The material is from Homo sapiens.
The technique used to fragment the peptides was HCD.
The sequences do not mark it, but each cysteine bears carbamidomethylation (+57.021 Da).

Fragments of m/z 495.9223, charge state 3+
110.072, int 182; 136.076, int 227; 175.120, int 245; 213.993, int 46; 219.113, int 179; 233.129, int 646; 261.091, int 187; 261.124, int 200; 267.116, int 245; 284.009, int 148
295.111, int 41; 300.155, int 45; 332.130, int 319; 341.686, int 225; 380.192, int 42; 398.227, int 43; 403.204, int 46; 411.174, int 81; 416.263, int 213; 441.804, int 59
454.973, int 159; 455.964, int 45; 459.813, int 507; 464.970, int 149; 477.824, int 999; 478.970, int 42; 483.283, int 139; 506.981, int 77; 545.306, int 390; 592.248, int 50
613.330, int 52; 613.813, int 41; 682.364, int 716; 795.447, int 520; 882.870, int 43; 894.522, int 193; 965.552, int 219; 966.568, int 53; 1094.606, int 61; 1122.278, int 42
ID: PYMEAVIHEIQR
Confidence: 99%
Molecular formula: C66H104N18O19S
Theoretical neutral mass: 1484.7446 Da
Intensity explained: 66%
Backbone bonds with an ion: 9 of 11
Precursor neutral mass: 1484.745 Da
Residues the ladder does not order: P1-Y2, I10-Q11
Peak identities: 175.120 (y(1)); 416.263 (y(3)); 545.306 (y(4)); 682.364 (y(5)); 341.686 (y(5)(2+)); 795.447 (y(6)); 398.227 (y(6)(2+)); 894.522 (y(7)); 965.552 (y(8)); 483.283 (y(8)(2+)); 1094.606 (y(9)); 613.330 (y(10)(2+)); 261.124 (b(2)); 592.248 (b(5)); 233.129 (a(2)); 261.091 (int(ME)); 267.116 (int(YM-28)); 295.111 (int(YM)); 300.155 (int(EAV)); 332.130 (int(MEA)); 380.192 (int(IHE)); 110.072 (immonium H); 136.076 (immonium Y)